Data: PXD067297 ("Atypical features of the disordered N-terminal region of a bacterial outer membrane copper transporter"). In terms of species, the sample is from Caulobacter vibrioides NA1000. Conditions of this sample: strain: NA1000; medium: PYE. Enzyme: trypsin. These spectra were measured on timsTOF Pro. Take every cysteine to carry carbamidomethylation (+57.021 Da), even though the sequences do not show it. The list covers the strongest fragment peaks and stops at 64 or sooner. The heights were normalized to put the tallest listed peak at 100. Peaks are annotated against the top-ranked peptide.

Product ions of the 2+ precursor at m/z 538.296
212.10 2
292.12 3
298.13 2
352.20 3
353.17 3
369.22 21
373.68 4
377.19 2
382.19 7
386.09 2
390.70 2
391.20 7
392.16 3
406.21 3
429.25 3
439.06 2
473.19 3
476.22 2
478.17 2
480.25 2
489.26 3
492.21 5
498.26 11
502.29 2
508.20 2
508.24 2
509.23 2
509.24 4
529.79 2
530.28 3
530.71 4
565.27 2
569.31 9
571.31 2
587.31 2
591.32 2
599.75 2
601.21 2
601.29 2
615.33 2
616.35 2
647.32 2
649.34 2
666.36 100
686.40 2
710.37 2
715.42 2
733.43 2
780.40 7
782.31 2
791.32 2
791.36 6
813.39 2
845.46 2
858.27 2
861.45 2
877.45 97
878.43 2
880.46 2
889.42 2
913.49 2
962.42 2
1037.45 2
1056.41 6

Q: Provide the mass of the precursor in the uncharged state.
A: Subtract 1.00728 from the m/z and multiply the result by 2: 1074.577 Da.

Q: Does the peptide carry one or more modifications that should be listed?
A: None to report.

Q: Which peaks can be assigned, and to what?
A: 666.36 y6; 877.45 y8; 369.22 y3; 498.26 y4; 569.31 y5; 382.19 y7-NH3(2+); 780.40 y7; 352.20 y3-NH3; 529.79 precursor-NH3(2+); 390.70 y7(2+); 649.34 y6-NH3; 212.10 internal PN; 480.25 y4-H2O

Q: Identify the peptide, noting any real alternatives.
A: VVPNPAEPPR
Est. probability: 0.99
Runners-up: nothing close

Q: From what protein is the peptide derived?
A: Type-5 uracil-DNA glycosylase (CCNA_01618, A0A0H3C7W0), residues 11 to 20.

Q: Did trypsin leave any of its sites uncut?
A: There are none.